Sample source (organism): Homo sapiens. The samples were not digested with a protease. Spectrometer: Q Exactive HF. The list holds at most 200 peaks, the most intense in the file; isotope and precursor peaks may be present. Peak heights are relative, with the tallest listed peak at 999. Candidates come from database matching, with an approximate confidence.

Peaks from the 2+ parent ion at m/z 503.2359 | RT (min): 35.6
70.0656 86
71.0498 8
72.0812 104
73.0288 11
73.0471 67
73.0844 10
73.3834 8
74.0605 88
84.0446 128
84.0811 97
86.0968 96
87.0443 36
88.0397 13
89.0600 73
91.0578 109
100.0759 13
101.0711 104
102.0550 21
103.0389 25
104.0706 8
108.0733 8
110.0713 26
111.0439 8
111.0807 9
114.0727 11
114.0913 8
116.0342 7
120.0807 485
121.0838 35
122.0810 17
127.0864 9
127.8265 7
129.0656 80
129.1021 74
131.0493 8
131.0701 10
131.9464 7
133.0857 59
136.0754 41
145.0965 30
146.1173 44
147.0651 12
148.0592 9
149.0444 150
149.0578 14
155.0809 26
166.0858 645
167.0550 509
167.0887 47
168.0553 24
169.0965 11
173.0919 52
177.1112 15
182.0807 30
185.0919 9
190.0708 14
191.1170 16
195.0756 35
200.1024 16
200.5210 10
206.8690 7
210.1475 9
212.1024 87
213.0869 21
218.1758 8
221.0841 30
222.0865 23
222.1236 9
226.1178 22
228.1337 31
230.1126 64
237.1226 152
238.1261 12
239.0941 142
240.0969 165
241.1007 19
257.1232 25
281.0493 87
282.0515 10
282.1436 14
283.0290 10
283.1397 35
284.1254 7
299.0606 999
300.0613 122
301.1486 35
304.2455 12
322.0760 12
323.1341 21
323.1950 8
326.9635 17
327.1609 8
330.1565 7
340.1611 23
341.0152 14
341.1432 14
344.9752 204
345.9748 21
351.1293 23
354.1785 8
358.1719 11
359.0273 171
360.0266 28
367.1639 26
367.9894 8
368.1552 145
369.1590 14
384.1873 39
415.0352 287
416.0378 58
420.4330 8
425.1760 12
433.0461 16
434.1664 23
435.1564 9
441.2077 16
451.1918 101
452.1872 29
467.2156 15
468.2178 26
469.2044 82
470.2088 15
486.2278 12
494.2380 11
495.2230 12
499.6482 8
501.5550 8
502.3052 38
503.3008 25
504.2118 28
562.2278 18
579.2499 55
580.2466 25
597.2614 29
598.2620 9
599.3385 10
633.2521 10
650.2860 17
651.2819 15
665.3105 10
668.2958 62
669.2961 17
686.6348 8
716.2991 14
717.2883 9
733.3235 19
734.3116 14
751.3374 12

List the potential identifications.
[-17.0265]-QQQTQATAF [99%]

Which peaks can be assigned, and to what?
y1	166.0858
Imm-F	120.0807
b2	240.0969
y2	237.1226
b3	368.1552
a1	84.0446
Imm-Q	101.0711
b4-18	451.1918
Imm-T	74.0605
a2	212.1024
b4	469.2044
b6	668.2958
b5-18	579.2499
y1 isotope	167.0887
int(TQA)	301.1486
Imm-F isotope	121.0838
int(TQA-18)	283.1397
b4-18 isotope	452.1872
b5	597.2614
b5-18 isotope	580.2466
b3-17	351.1293
a3	340.1611
b2 isotope	241.1007
b6-18	650.2860
b6 isotope	669.2961
a4	441.2077
b4 isotope	470.2088
b6-18 isotope	651.2819
b3 isotope	369.1590
b7-18	751.3374
y2 isotope	238.1261
int(QQTQ)	486.2278
int(QQT)	358.1719
b5 isotope	598.2620

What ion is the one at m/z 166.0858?
m/z 166.0858: y1, the last residue (F), charge 1+.

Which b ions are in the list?
b2, b3, b4, b5 and b6.